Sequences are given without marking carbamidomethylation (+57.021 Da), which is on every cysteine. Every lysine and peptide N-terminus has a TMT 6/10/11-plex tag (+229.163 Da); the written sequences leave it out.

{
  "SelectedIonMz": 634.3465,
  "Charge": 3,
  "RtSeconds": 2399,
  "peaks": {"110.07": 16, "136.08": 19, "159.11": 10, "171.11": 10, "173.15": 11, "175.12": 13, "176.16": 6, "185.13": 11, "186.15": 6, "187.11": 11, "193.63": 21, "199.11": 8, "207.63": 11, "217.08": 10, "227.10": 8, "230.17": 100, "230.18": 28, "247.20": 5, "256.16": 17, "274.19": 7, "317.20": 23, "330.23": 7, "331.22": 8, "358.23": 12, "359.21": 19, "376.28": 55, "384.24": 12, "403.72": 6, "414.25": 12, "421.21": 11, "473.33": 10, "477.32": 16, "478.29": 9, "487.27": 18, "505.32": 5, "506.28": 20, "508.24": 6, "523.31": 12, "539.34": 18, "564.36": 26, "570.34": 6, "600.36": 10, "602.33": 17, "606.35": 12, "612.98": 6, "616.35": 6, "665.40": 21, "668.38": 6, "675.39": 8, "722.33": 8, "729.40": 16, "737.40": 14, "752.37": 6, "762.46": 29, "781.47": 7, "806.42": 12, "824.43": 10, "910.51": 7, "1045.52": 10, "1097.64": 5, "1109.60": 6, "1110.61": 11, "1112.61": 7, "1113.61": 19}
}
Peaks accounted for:
376.28 → y1
477.32 → y2
564.36 → y3
665.40 → y4
762.46 → y5
317.20 → b1
414.25 → b2
737.40 → b5
824.43 → b6
806.42 → b6-H2O
421.21 → int PPPE
508.24 → int PPPES
230.17 → whole tag
Best match: SPPPESVDTPTSTK [firm]
PTMs: only the fixed ones
Molecular formula: C77[13C]8H139N17[15N]2O29
Theoretical neutral mass: 1900.0195 Da
Mass error: -1.0 ppm
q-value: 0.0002
Protein: Proliferation marker protein Ki-67 (MKI67, P46013)

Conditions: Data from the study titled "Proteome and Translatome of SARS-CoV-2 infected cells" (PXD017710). organism=Homo sapiens. Conditions of this sample: run type: fraction series; material: cells; fraction: 2. Peptides were generated by digestion with trypsin. Tandem mass spectra were obtained on Q Exactive HF by means of HCD fragmentation.